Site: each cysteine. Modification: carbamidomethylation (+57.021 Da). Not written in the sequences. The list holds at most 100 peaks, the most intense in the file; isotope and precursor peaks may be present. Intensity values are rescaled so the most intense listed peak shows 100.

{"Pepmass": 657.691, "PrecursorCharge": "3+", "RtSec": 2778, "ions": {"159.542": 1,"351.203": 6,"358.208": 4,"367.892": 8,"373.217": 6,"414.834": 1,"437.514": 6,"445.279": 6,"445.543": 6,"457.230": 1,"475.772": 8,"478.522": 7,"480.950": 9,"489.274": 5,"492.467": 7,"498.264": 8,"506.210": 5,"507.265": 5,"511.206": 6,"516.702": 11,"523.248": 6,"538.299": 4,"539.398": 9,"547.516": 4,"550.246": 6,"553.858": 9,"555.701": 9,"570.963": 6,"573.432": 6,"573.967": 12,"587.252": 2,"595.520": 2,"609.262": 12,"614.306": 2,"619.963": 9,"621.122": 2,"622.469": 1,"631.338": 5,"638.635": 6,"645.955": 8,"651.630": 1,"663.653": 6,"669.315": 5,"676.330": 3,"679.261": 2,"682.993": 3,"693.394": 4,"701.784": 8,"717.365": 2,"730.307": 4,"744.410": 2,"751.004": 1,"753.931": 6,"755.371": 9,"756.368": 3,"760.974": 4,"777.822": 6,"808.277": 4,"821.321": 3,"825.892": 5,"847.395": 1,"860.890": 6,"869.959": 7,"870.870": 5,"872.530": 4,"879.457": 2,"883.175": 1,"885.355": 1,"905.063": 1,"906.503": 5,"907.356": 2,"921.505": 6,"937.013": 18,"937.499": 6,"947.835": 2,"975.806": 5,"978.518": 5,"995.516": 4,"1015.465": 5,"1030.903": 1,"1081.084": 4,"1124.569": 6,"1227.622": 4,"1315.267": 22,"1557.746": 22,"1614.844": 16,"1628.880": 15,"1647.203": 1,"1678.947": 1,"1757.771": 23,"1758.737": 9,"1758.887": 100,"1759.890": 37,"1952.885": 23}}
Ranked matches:
1. VIGSIQHLEYSIADAINK (confidence 0.90)
Mods: none
Formula: C88H143N23O28
Theoretical neutral mass: 1970.0473 Da
Intensity explained: 27%
Precursor neutral mass: 1970.051 Da
Peak annotations:
1758.887	y16
1759.890	y16 iso1
1614.844	y14
755.371	b14-NH3^2
445.279	y4
631.338	y6
489.274	b9^2
1227.622	b11
614.306	y6-NH3
744.410	y7

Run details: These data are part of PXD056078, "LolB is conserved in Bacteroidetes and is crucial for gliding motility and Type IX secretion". The biological source of the sample is Flavobacterium johnsoniae. Protease: trypsin. Data acquired on timsTOF Pro.